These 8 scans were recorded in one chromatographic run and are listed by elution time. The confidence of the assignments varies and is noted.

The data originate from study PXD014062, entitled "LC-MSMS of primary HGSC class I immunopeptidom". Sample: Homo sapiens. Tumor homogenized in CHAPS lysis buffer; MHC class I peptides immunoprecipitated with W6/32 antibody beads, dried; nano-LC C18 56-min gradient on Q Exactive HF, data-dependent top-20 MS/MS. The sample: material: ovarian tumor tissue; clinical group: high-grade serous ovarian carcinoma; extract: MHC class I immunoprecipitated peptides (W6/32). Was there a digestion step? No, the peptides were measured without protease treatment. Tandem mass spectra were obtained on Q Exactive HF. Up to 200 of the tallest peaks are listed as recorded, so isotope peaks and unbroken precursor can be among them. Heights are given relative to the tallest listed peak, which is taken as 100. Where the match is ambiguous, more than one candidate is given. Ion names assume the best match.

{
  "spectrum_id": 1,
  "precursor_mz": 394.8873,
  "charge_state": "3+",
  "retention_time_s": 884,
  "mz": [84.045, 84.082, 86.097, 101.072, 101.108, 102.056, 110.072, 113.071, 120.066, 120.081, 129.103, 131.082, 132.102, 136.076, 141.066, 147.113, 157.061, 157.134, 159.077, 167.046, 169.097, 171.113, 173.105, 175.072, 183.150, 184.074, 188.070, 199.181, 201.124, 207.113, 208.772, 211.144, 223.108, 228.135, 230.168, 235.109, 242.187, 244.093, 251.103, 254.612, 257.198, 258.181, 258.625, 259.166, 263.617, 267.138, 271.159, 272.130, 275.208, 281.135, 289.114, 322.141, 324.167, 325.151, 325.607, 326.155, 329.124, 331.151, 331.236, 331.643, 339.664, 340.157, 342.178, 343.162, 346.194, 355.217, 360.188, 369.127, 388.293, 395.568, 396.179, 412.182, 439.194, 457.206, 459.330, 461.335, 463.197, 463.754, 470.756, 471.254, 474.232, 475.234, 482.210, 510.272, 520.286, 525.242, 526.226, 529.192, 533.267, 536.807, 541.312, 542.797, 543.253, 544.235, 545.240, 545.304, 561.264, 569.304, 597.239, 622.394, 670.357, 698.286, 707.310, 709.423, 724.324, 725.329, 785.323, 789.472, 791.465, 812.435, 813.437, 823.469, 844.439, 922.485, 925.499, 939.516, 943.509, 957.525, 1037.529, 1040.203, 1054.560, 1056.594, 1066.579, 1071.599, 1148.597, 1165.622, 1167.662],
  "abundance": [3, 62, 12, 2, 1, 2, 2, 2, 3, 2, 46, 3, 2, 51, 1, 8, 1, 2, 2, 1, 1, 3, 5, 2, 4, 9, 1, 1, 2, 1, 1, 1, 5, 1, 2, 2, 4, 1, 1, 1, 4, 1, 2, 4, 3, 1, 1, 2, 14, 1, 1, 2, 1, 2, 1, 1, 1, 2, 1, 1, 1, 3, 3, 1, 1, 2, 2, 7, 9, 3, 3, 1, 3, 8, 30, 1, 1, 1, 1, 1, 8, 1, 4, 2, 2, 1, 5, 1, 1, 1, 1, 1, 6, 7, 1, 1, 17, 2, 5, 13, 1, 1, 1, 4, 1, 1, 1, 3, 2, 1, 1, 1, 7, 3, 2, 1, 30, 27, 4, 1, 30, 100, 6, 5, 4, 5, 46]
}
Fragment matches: Imm-K-NH3 84.082, Imm-L/I 86.097, a1 101.108, y1-H2O 129.103, Imm-Y 136.076, y1 147.113, b2-NH3 169.097, y4^2 230.168, y2-H2O 257.198, y2-NH3 258.181, b6-H2O^2 272.130, y2 275.208, b6^2 281.135, int(SSN) 289.114, int(SYA) 322.141, b4-H2O 342.178, b4-NH3 343.162, y6^2 355.217, b4 360.188, y3 388.293, b5-NH3 457.206, y4 459.330, b5 474.232, b5 13C 475.234, a6 533.267, b6-H2O 543.253, b6-NH3 544.235, b6-NH3 13C 545.240, b6 561.264, y5 622.394, y6 709.423, b7 724.324, b7 13C 725.329, y7 823.469, y10-NH3 1037.529, y10 1054.560
Candidates: {"KGSSNSYAIKK": 0.99}
Share of listed intensity explained: 48%; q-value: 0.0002

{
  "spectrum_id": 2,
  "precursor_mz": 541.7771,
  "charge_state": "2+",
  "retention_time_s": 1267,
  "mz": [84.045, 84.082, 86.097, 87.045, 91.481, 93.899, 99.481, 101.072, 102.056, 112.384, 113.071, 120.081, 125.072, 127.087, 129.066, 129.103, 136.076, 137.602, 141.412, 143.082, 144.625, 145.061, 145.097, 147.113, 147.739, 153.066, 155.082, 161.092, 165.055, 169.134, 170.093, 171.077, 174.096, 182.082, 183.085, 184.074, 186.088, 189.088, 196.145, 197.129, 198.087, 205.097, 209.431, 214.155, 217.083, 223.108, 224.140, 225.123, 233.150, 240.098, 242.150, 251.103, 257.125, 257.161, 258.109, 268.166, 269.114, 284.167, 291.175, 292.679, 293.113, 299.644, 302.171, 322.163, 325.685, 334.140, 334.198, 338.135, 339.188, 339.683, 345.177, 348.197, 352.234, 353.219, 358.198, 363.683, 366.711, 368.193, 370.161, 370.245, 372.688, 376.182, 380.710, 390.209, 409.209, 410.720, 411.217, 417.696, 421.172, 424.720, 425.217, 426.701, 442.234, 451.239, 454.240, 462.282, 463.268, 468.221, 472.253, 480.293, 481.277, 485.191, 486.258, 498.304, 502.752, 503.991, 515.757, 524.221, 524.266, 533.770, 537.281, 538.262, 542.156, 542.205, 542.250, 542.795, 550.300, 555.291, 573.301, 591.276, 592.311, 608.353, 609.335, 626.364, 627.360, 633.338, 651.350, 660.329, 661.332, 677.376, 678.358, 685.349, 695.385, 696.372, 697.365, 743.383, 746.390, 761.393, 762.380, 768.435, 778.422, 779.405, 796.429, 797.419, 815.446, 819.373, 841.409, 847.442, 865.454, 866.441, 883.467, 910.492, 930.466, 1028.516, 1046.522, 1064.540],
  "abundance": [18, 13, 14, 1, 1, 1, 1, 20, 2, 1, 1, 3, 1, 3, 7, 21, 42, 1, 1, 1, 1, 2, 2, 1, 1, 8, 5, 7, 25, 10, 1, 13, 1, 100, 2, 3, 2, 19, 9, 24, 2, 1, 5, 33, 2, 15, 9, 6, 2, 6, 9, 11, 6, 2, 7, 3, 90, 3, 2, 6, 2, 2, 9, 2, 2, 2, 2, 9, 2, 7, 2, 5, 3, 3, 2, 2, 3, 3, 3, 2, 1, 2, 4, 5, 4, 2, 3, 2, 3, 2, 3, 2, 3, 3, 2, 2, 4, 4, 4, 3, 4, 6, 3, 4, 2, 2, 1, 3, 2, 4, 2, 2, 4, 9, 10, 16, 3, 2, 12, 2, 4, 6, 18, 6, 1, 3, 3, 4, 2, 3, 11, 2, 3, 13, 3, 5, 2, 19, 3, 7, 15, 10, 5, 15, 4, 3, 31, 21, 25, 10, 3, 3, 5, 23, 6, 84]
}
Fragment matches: Imm-Q-NH3 84.045, Imm-K-NH3 84.082, Imm-L/I 86.097, a1 101.072, Imm-Y 136.076, int(ST-CO) 161.092, int(ST-H2O) 171.077, y1 182.082, y1 13C 183.085, int(ST) 189.088, a2 214.155, b2-H2O 224.140, b2-NH3 225.123, b2 242.150, y2-H2O 251.103, int(QQ) 257.125, int(KQ) 257.161, y2 269.114, b6-H2O^2 348.197, b3-H2O 352.234, b3-NH3 353.219, y3 370.161, b3 370.245, b8-H2O^2 442.234, b8^2 451.239, int(KQQS) 472.253, b4-H2O 480.293, b4-NH3 481.277, b4 498.304, b5-H2O 608.353, b5-NH3 609.335, b5 626.364, b6-H2O 695.385, b6-NH3 696.372, b7-H2O 796.429, b7-NH3 797.419, y7 841.409, b8-H2O 883.467
Candidates: {"QIKQQSTSY": 0.99}
Share of listed intensity explained: 45%; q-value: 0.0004

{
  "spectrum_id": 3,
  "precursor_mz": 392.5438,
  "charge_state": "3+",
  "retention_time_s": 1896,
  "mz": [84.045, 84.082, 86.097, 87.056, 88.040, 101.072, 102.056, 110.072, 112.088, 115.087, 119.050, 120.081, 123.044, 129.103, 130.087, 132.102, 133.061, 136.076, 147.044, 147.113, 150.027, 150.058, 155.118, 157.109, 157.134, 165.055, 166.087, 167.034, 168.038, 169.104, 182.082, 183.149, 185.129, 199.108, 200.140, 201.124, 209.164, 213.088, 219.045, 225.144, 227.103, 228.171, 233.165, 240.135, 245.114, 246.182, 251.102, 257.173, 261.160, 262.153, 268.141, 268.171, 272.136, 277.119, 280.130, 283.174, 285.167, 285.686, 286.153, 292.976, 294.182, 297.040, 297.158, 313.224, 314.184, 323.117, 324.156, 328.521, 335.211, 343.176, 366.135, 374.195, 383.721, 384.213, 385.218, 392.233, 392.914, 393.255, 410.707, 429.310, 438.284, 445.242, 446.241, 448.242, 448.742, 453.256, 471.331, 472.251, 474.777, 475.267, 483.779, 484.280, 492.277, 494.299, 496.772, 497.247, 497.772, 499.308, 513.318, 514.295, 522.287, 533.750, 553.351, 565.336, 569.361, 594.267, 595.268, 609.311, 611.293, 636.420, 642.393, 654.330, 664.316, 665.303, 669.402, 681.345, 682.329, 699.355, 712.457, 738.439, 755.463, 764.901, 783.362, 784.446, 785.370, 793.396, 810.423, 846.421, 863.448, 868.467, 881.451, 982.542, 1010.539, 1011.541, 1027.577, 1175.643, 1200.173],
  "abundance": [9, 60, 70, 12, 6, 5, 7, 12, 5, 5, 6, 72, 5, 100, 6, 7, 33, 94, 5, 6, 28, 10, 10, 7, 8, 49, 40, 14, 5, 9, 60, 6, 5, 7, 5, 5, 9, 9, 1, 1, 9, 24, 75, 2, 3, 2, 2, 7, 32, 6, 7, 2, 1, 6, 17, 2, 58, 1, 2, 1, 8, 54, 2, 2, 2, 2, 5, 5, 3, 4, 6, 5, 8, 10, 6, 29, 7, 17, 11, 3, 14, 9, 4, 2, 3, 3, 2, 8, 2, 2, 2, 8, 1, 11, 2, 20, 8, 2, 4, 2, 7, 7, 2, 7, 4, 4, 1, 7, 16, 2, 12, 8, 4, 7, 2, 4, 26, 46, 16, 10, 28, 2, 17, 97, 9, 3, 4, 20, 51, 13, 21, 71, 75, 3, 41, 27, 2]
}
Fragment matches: Imm-Q-NH3 84.045, Imm-K-NH3 84.082, Imm-L/I 86.097, Imm-N 87.056, Imm-D 88.040, Imm-Q 101.072, Imm-R-NH3 112.088, Imm-Y 136.076, y1 182.082, a2 257.173, b2-NH3 268.141, y5^2 283.174, b2 285.167, int(KAL) 313.224, int(NAK) 314.184, int(NAKA) 385.218, y4 494.299, b4 497.247, b9^2 497.772, y5 565.336, b5-NH3 594.267, b5-NH3 13C 595.268, b5 611.293, a6 654.330, b6-H2O 664.316, b6-NH3 665.303, b6 682.329, b7-NH3 793.396, b7 810.423, b8-H2O 863.448
Candidates: {"RQPDNAKALY": 0.99}
Share of listed intensity explained: 28%; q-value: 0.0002

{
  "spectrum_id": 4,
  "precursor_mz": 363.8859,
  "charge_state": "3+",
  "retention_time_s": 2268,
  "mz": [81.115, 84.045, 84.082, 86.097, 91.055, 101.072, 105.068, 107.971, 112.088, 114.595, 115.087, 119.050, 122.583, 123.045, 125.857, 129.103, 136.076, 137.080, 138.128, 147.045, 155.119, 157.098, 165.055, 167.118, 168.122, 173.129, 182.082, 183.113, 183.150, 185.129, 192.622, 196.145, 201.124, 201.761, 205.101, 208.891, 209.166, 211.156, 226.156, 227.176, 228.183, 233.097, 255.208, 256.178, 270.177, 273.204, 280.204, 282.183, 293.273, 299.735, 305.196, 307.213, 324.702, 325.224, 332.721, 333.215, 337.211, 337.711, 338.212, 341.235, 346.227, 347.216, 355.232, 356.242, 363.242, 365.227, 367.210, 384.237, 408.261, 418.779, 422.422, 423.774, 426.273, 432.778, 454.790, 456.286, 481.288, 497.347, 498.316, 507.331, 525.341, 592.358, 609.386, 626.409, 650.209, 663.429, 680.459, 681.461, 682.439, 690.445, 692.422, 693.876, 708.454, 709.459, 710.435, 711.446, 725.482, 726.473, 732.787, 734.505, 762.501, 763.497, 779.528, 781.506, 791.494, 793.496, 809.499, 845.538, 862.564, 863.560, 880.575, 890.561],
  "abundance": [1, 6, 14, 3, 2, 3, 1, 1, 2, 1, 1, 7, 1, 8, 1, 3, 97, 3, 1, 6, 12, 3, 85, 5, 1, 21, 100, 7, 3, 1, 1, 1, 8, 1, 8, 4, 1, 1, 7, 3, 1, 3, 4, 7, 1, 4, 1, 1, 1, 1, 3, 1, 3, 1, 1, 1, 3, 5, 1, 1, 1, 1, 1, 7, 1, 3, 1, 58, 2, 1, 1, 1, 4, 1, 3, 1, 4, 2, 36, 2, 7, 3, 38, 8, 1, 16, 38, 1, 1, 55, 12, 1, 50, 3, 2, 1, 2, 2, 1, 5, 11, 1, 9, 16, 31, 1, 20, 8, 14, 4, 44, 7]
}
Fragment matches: Imm-Q-NH3 84.045, Imm-K-NH3 84.082, Imm-Q 101.072, Imm-R-NH3 112.088, Imm-Y 136.076, Imm-Y 13C 137.080, int(VT-CO) 173.129, y1 182.082, int(VT-H2O) 183.113, b3^2 192.622, int(VT) 201.124, int(PK) 226.156, a2 228.183, b2 256.178, b5^2 305.196, int(PKV) 325.224, a3 356.242, b3-NH3 367.210, b3 384.237, int(PKVT) 426.273, b8^2 454.790, b4 481.288, int(PKVTV) 525.341, b5-NH3 592.358, b5 609.386, a6 680.459, a6 13C 681.461, b6-H2O 690.445, b6 708.454, b6 13C 709.459, a7 781.506, b7-H2O 791.494, b7 809.499, b8-H2O 890.561
Candidates: {"RVQPKVTVY": 0.99}
Share of listed intensity explained: 62%; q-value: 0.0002

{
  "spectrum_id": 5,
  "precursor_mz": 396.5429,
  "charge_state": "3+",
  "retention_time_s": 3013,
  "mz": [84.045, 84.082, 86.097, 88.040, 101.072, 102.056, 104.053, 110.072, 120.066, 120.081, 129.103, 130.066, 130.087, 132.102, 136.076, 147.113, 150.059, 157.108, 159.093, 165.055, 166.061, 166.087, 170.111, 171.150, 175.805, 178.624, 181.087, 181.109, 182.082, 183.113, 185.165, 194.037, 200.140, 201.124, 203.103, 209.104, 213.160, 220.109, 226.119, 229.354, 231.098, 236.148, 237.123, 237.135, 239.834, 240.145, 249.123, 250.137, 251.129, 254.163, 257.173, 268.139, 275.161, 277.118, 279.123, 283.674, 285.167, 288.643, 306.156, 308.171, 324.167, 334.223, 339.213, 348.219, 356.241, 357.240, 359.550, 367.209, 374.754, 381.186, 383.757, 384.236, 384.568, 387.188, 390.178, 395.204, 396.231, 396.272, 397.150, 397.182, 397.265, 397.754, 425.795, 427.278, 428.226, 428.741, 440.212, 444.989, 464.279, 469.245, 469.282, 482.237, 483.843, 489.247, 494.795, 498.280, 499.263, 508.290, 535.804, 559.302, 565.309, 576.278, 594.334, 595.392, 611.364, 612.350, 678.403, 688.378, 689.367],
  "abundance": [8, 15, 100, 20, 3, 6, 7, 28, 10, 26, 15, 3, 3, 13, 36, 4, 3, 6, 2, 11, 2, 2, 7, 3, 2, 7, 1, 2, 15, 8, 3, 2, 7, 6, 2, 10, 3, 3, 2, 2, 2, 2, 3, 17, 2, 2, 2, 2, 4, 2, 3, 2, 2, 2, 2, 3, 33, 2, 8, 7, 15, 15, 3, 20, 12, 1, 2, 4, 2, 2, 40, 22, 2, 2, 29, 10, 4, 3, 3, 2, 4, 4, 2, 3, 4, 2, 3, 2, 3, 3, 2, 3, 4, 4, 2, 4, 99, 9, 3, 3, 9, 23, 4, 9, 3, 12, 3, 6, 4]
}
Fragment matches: Imm-Q-NH3 84.045, Imm-L/I 86.097, Imm-D 88.040, Imm-Q 101.072, Imm-H 110.072, Imm-Y 136.076, int(HA-CO) 181.109, y1 182.082, int(LS-H2O) 183.113, int(LS) 201.124, int(HA) 209.104, int(VH) 237.135, b4^2 250.137, a2 257.173, b2-NH3 268.139, b2 285.167, y5^2 288.643, int(SVH-H2O) 306.156, int(VHA) 308.171, int(SVH) 324.167, a3 356.241, a3 13C 357.240, b3-NH3 367.209, b3 384.236, y3 390.178, int(SVHA) 395.204, b4-NH3 482.237, y4 489.247, b4 499.263, y5 576.278, b5-H2O 594.334, b5 612.350, y6 689.367
Candidates: {"RQVDLSVHAY": 0.99}
Share of listed intensity explained: 59%; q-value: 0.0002

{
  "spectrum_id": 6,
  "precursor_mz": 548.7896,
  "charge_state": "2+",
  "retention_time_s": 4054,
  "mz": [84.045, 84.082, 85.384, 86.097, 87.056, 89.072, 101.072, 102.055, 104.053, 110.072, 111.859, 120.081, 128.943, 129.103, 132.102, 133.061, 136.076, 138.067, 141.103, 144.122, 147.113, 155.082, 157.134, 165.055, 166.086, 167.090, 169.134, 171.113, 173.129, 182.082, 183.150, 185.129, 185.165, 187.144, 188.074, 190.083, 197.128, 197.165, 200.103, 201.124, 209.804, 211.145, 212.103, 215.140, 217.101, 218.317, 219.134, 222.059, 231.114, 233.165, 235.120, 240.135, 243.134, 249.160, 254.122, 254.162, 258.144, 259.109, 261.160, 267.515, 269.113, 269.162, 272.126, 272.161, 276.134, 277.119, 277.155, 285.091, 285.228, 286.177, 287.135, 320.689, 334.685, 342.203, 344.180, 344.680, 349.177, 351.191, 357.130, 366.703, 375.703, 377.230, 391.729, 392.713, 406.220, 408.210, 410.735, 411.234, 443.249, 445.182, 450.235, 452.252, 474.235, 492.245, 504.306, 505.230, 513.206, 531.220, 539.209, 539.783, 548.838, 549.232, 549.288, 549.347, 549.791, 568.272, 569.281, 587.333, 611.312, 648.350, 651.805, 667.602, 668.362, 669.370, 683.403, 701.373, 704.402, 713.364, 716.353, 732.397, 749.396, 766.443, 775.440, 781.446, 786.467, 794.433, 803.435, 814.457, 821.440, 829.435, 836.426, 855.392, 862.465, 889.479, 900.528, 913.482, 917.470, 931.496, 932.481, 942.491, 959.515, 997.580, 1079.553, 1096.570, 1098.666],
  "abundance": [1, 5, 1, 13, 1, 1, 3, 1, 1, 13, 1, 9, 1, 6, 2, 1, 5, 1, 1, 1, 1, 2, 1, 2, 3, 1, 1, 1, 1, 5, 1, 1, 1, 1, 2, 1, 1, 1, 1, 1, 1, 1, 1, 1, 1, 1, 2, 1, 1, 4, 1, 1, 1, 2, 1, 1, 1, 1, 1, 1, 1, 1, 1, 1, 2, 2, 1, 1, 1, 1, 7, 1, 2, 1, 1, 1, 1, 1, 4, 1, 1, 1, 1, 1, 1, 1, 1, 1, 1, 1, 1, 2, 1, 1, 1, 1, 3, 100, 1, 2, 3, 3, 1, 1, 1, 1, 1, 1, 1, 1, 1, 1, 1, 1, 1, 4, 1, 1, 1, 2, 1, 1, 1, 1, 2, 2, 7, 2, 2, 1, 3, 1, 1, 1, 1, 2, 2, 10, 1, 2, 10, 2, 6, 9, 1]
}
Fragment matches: Imm-Q-NH3 84.045, Imm-L/I 86.097, Imm-Q 101.072, Imm-M 104.053, Imm-H 110.072, Imm-F 120.081, y1 166.086, y1 13C 167.090, b2 235.120, y2-H2O 276.134, y2-NH3 277.119, b6^2 366.703, b4 504.306, p-H2O^2 539.783, a6 704.402, b6 732.397, a7 775.440, b7 803.435, y7 862.465, b8-H2O 913.482, b8 931.496, y8-NH3 942.491, y8 959.515, p 1096.570
Candidates: {"HPRLPMAQF": 0.98}
Share of listed intensity explained: 29%; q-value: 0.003

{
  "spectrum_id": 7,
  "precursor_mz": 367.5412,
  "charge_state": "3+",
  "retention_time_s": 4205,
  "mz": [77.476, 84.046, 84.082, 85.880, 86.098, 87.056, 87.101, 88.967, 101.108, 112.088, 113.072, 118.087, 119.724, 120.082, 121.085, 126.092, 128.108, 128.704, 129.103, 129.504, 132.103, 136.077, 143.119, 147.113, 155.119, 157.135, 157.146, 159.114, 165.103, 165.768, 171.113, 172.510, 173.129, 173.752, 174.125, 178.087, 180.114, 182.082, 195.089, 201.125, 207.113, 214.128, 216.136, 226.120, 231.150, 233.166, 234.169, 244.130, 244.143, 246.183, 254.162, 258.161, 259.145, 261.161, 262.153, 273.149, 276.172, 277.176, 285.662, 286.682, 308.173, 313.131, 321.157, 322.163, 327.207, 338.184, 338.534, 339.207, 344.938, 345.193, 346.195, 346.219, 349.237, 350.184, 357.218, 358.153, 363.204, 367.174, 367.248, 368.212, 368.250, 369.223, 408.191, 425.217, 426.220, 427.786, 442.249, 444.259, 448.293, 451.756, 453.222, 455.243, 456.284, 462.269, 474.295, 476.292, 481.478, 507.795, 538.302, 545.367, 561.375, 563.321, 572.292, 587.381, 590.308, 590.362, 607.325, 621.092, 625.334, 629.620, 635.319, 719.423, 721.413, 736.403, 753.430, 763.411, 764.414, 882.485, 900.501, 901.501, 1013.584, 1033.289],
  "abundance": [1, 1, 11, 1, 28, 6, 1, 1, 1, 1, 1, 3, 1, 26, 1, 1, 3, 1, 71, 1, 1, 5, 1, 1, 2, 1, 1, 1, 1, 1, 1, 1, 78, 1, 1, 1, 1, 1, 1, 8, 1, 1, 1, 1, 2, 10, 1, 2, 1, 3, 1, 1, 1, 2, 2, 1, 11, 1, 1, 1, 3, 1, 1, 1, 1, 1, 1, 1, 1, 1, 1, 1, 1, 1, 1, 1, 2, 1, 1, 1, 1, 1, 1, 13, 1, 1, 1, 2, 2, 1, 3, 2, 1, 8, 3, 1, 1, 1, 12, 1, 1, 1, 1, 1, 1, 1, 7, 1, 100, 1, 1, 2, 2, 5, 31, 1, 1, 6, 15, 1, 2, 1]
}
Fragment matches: Imm-K-NH3 84.082, Imm-L/I 86.098, Imm-L/I 13C 87.101, Imm-K 101.108, Imm-R-NH3 112.088, Imm-F 120.082, Imm-F 13C 121.085, Imm-Y 136.077, a2 173.129, y1 182.082, b2 201.125, int(KS) 216.136, int(LF-CO) 233.166, int(LF-CO) 13C 234.169, int(SR) 244.143, int(LF) 261.161, int(FK) 276.172, int(FK) 13C 277.176, y2-NH3 321.157, y2-NH3 13C 322.163, y2 338.184, y8^3 338.534, int(FKS-H2O) 345.193, int(FKS-H2O) 13C 346.195, int(FKS) 363.204, y3-NH3 408.191, y3 425.217, y3 13C 426.220, int(SLSR) 444.259, a4 448.293, b8-NH3^2 451.756, b4 476.292, y4 538.302, b5 563.321, y5-H2O 607.325, y5 625.334, y6-NH3 736.403, y6 753.430, y7-H2O 882.485, y7 900.501, y7 13C 901.501, y8 1013.584
Candidates: {"SLFKSLSRY": 0.99}
Share of listed intensity explained: 72%; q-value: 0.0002

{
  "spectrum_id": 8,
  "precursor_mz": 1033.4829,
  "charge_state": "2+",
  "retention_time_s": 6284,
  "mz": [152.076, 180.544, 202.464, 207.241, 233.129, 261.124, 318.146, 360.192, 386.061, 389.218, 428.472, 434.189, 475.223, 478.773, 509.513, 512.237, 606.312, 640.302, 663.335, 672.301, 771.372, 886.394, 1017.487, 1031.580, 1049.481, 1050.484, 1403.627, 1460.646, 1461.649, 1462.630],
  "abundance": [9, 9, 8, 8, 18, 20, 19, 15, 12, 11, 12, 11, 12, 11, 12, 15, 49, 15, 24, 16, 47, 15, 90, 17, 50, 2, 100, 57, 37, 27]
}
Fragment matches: int(PY-CO) 233.129, int(PY) 261.124, int(GPY) 318.146, int(PYV) 360.192, int(PAVDE) 512.237, y5 606.312, y6 663.335, b7 771.372, y10 1017.487, b9 1049.481, b9 13C 1050.484, b13 1403.627, b14 1460.646, b14 13C 1461.649
Candidates: {"MKPAVDEMFPEGAGPYVDL": 0.60}